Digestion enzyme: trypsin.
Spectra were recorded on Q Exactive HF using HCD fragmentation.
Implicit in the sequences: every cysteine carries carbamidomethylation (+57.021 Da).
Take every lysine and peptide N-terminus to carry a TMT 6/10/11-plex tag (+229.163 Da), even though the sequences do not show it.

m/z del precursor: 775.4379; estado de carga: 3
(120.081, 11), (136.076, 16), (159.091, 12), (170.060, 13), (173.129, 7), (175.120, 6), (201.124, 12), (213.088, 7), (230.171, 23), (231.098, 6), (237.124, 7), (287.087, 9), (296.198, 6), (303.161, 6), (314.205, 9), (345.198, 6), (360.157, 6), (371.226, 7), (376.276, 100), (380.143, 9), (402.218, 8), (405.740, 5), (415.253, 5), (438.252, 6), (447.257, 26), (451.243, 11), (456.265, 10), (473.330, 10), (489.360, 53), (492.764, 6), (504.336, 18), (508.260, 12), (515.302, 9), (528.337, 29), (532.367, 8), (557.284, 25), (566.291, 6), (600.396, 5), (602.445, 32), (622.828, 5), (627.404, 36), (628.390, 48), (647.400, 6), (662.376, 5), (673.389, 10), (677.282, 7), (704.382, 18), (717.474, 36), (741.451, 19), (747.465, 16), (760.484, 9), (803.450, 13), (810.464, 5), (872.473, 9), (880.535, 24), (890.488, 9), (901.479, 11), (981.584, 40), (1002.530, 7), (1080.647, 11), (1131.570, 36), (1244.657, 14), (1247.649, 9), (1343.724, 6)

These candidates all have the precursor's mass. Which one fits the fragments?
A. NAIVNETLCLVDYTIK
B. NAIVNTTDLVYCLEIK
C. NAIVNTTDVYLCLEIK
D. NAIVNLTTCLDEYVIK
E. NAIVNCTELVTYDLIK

Choice E (NAIVNCTELVTYDLIK).

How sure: near certain
Fragment matches:
mz,ion
376.276,y1
489.360,y2
981.584,y6
627.404,b4
1131.570,b8
717.474,y4
602.445,y3
528.337,b3
880.535,y5
230.171,cleaved tag
741.451,b5
136.076,Y immonium
1244.657,b9
201.124,VT internal
1080.647,y7
901.479,b6
380.143,TYD internal
314.205,LVT internal
213.088,TE-H2O internal
173.129,VT-CO internal
1002.530,b7
1343.724,b10
231.098,TE internal
296.198,LVT-H2O internal
415.253,b2